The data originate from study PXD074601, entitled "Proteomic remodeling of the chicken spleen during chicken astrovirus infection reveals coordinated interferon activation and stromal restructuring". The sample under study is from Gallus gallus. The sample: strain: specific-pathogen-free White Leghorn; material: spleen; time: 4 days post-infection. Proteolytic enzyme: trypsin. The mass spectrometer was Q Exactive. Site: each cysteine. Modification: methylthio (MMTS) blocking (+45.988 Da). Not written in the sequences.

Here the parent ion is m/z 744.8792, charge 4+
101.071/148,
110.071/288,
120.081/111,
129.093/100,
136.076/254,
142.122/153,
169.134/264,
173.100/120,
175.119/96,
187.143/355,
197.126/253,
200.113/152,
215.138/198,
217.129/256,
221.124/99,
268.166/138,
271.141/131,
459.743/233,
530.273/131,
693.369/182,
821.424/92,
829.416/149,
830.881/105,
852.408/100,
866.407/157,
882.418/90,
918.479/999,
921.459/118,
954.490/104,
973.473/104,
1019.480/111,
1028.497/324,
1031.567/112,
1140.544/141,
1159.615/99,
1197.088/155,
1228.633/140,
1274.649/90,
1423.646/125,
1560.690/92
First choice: LTAAQVLSHPWIVHCDQLPQYQLNR (confidence 0.99)
PTMs: only the fixed ones; Calculated mass: 2975.4898 Da; Explained intensity: 67%; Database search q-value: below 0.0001; Protein: Ribosomal protein S6 kinase (RPS6KA3, A0A1D5NWT4); Position in protein: 668-692; Protein's organism: Gallus gallus; Precursor neutral mass: 2975.488 Da; Residues the ladder does not order: L1-T2, A3-V6, S8-H9, P10-V13, Y21-N24
Fragment matches:
101.071/148 immonium Q,
110.071/288 immonium H,
120.081/111 n/a,
129.093/100 n/a,
136.076/254 immonium Y,
142.122/153 n/a,
169.134/264 n/a,
173.100/120 n/a,
175.119/96 y1,
187.143/355 a2,
197.126/253 b2-H2O,
200.113/152 n/a,
215.138/198 b2,
217.129/256 n/a,
221.124/99 n/a,
268.166/138 b3-H2O,
271.141/131 internal AAQ,
459.743/233 y7²⁺,
530.273/131 n/a,
693.369/182 y5,
821.424/92 y6,
829.416/149 n/a,
830.881/105 n/a,
852.408/100 n/a,
866.407/157 n/a,
882.418/90 n/a,
918.479/999 y7,
921.459/118 y23³⁺,
954.490/104 n/a,
973.473/104 b17²⁺,
1019.480/111 n/a,
1028.497/324 y16²⁺,
1031.567/112 y8,
1140.544/141 y18²⁺,
1159.615/99 y9,
1197.088/155 y19²⁺,
1228.633/140 n/a,
1274.649/90 y10,
1423.646/125 y11,
1560.690/92 y12